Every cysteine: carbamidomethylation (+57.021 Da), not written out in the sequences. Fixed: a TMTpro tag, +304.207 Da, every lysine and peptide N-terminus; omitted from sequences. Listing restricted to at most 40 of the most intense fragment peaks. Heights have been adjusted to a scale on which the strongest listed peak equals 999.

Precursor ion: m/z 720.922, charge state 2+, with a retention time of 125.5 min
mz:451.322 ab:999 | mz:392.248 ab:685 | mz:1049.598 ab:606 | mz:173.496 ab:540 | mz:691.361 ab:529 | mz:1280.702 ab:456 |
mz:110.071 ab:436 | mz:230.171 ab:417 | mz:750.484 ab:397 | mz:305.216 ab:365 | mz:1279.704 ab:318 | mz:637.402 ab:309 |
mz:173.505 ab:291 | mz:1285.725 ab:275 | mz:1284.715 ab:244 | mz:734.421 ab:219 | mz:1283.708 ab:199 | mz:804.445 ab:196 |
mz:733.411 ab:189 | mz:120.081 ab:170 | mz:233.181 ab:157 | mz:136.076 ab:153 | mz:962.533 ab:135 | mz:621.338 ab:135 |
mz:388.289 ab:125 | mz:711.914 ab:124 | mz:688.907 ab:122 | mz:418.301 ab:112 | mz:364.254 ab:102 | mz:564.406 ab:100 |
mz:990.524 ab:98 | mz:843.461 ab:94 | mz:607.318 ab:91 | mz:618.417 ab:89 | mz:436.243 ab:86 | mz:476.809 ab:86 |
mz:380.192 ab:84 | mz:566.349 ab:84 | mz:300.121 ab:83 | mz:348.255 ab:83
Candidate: SPSDLWK
Chance of being right: 90%
Chemical formula: C54[13C]14H107N11[15N]4O18
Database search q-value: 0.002
Measured neutral mass: 1439.829 Da
Peak assignments:
mz:451.322 ab:999 <y(1)> | mz:392.248 ab:685 <b(1)> | mz:1049.598 ab:606 <y(6)> | mz:173.496 ab:540 <unassigned> | mz:691.361 ab:529 <b(4)> | mz:1280.702 ab:456 <unassigned> |
mz:110.071 ab:436 <unassigned> | mz:230.171 ab:417 <unassigned> | mz:750.484 ab:397 <y(3)> | mz:305.216 ab:365 <intact tag> | mz:1279.704 ab:318 <unassigned> | mz:637.402 ab:309 <y(2)> |
mz:173.505 ab:291 <unassigned> | mz:1285.725 ab:275 <unassigned> | mz:1284.715 ab:244 <unassigned> | mz:734.421 ab:219 <unassigned> | mz:1283.708 ab:199 <unassigned> | mz:804.445 ab:196 <b(5)> |
mz:733.411 ab:189 <unassigned> | mz:120.081 ab:170 <unassigned> | mz:233.181 ab:157 <unassigned> | mz:136.076 ab:153 <unassigned> | mz:962.533 ab:135 <a(6)> | mz:621.338 ab:135 <unassigned> |
mz:388.289 ab:125 <unassigned> | mz:711.914 ab:124 <parent-H2O++> | mz:688.907 ab:122 <unassigned> | mz:418.301 ab:112 <unassigned> | mz:364.254 ab:102 <a(1)> | mz:564.406 ab:100 <unassigned> |
mz:990.524 ab:98 <b(6)> | mz:843.461 ab:94 <unassigned> | mz:607.318 ab:91 <unassigned> | mz:618.417 ab:89 <unassigned> | mz:436.243 ab:86 <unassigned> | mz:476.809 ab:86 <unassigned> |
mz:380.192 ab:84 <unassigned> | mz:566.349 ab:84 <unassigned> | mz:300.121 ab:83 <internal PSD> | mz:348.255 ab:83 <unassigned>

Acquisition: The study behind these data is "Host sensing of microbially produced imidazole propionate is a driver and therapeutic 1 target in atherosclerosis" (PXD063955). Sample organism: Mus musculus. Digestion was done with trypsin. Mass spectrometer: Orbitrap Fusion. Fragmentation method: HCD.